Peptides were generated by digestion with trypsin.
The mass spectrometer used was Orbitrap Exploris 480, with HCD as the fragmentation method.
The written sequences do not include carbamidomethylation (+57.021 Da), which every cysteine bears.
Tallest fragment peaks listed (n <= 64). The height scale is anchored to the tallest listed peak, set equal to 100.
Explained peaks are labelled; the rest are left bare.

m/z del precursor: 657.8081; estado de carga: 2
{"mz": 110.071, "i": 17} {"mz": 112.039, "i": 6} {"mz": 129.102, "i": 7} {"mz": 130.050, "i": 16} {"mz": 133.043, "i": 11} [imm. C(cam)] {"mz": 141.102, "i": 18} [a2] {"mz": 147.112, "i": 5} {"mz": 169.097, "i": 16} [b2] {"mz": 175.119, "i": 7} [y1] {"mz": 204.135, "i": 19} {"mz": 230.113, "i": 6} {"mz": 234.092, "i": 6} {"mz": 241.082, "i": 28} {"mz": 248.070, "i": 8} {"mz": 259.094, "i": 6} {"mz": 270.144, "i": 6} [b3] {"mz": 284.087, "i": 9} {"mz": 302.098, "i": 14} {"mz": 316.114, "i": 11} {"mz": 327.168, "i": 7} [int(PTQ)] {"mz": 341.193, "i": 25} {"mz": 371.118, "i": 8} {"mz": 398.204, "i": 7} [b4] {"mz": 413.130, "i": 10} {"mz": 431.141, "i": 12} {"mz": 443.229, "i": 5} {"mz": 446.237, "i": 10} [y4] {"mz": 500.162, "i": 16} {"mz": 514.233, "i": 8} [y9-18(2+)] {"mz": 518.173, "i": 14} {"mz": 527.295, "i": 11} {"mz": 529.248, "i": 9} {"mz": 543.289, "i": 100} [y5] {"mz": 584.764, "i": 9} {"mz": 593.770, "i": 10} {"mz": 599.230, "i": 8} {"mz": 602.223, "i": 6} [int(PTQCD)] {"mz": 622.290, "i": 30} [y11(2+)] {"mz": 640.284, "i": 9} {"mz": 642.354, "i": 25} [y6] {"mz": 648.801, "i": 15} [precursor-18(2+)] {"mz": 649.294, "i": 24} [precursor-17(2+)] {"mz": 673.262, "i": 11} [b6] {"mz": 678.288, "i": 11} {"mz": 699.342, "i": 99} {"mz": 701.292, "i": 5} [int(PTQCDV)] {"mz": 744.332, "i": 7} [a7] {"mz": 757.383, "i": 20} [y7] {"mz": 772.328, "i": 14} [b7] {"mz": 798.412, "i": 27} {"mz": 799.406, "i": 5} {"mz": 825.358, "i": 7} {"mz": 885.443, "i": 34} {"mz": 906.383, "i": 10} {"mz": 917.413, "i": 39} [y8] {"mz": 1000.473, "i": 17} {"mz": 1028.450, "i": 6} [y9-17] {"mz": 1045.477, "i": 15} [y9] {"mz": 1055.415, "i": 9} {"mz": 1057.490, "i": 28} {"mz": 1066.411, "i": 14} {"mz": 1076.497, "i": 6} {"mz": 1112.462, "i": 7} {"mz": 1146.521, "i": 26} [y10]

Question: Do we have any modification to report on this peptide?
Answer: No, none.

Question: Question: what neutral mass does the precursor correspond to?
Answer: 1313.602 Da, where the mass equals 2 times (m/z − 1.00728).

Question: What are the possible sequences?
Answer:
1. APTQCDVPPSSR, very strong, 99%

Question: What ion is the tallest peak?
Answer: The ion y5 gives the peak at m/z 543.289; it corresponds to the last 5 residues (PPSSR), charge 1+.

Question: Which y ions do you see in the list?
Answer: y1, y4, y5, y6, y7, y8, y9, y10 and y11.

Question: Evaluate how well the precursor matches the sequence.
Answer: Compared with the calculated m/z (657.8090), the error amounts to -1.3 ppm.